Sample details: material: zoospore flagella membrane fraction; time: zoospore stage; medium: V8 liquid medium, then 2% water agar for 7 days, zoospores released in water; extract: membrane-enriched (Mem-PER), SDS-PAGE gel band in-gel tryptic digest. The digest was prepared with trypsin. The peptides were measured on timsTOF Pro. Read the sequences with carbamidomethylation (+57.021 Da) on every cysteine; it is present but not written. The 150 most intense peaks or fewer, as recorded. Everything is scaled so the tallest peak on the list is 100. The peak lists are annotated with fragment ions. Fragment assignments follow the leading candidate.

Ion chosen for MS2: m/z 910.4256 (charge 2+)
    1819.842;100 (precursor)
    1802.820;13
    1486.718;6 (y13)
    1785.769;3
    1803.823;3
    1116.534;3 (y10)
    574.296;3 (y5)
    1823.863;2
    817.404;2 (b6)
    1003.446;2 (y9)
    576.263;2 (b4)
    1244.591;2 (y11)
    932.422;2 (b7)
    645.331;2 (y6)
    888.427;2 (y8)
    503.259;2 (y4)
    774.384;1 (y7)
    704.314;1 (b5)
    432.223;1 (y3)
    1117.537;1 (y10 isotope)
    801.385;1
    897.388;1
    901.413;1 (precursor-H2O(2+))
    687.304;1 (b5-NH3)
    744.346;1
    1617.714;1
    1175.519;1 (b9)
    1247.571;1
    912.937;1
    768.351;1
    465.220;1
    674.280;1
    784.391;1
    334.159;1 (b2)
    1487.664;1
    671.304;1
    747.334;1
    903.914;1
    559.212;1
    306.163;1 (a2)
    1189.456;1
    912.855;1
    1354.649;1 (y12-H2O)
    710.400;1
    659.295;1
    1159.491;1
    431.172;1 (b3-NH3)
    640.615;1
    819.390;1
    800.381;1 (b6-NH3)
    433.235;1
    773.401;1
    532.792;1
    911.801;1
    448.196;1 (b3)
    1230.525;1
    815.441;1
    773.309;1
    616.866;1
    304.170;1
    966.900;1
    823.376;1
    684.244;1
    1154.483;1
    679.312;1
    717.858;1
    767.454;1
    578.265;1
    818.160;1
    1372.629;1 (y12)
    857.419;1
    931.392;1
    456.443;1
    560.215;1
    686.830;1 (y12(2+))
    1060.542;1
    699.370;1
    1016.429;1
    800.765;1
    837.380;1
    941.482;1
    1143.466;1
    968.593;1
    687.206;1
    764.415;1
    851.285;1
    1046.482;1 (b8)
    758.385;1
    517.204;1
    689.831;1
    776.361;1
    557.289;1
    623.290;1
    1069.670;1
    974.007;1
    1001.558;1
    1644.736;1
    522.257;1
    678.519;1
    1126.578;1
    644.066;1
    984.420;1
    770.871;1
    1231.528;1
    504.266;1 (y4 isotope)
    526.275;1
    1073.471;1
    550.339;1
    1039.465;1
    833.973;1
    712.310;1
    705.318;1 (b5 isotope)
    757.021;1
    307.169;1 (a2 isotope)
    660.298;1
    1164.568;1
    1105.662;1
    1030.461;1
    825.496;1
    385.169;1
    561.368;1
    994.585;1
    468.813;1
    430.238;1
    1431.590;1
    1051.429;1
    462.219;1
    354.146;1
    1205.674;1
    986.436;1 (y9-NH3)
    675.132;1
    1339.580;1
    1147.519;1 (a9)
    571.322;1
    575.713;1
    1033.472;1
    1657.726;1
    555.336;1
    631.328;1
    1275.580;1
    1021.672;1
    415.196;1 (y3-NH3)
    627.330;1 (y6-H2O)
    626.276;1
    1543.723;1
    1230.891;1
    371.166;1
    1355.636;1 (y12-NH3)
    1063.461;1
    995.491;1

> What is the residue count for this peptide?
15 residues long.

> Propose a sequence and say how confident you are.
WFNQQLDNEAAAQER (confident)

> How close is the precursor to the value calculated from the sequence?
Theory gives m/z 910.4215; the error is then +4.5 ppm.